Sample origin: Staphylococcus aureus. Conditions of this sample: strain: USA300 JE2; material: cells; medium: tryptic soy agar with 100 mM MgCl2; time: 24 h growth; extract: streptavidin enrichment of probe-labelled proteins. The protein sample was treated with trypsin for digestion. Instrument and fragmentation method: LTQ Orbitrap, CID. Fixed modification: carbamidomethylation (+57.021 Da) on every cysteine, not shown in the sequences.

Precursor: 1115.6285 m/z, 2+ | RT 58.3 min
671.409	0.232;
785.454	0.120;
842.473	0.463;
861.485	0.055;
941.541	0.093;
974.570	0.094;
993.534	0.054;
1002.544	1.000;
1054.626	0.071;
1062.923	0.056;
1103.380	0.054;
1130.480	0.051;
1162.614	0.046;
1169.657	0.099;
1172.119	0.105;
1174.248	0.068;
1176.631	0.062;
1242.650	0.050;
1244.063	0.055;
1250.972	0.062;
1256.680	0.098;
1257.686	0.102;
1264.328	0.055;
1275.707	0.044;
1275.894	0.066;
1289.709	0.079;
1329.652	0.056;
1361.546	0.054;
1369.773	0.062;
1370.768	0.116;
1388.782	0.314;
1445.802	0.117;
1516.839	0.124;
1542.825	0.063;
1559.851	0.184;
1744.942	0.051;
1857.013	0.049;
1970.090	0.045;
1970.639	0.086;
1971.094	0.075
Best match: LLPGGYLFLSDLVGNPSLLNK
Probability: 0.99
Calculated mass: 2229.2409 Da | Bond coverage: 12 of 20 | Observed mass: 2229.242 Da | Residues the ladder does not order: P3-L7, P16-L18, N20-K21
Annotation: y19++ at 1002.544; y8 at 842.473; b13 at 1388.782; y6 at 671.409; b15 at 1559.851; y14 at 1516.839; y7 at 785.454; b14 at 1445.802; b13-H2O at 1370.768; y12 isotope at 1257.686; y11 at 1169.657; y12 at 1256.680; b9 at 974.570; y9 at 941.541; b12 at 1289.709; b19 isotope at 1971.094; y10 at 1054.626; b15-NH3 at 1542.825; y13 at 1369.773; b11 at 1176.631; b8 at 861.485; y19-H2O++ at 993.534; b18 at 1857.013; b19 at 1970.090